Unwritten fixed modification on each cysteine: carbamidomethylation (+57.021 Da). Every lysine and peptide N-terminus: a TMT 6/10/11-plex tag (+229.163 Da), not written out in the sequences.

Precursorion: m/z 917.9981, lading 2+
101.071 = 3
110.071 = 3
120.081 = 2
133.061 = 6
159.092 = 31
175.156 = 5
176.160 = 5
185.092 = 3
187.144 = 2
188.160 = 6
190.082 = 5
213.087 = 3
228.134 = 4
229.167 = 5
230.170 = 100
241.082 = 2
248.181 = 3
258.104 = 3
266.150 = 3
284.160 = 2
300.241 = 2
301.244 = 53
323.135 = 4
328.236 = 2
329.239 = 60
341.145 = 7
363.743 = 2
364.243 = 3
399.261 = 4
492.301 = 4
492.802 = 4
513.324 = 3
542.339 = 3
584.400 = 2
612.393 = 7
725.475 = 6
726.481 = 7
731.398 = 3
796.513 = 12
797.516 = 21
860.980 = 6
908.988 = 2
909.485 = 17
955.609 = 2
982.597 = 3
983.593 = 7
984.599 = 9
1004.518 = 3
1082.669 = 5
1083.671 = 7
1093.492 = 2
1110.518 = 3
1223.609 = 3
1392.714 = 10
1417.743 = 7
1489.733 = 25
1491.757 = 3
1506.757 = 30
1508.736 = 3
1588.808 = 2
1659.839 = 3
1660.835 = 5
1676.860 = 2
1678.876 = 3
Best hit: VPSVLAWVQETIAGN with a sodium ion in place of a proton (+21.982 Da) (unlocalised)
Confidence in the match: 90%
Measured neutral mass: 1833.982 Da
Fragment ions: 133.061 (y1), 190.082 (y2), 1110.518 (y10), 1223.609 (y11), 1506.757 (y14), 329.239 (b1), 513.324 (b3), 612.393 (b4), 725.475 (b5), 796.513 (b6), 982.597 (b7), 1093.492 (y10-17), 1489.733 (y14-17), 301.244 (a1), 584.400 (a4), 908.988 (p-18^2), 909.485 (p-17^2), 185.092 (internal PS), 228.134 (internal VQ), 266.150 (internal PSV-18), 284.160 (internal PSV), 101.071 (imm Q), 159.092 (imm W), 230.170 (cleaved tag)

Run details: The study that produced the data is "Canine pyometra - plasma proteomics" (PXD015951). The biological material was derived from Canis lupus familiaris. Lithium-heparin plasma; BCA, reduction (DTT), alkylation (IAA), acetone precipitation, trypsin digestion; TMT sixplex labelling with pooled internal standard at 126; nanoLC C18 50 cm, 120 min gradient; Q Exactive Plus DDA Top8 positive mode, HCD. Digestion: trypsin. The measurements were made on Q Exactive Plus.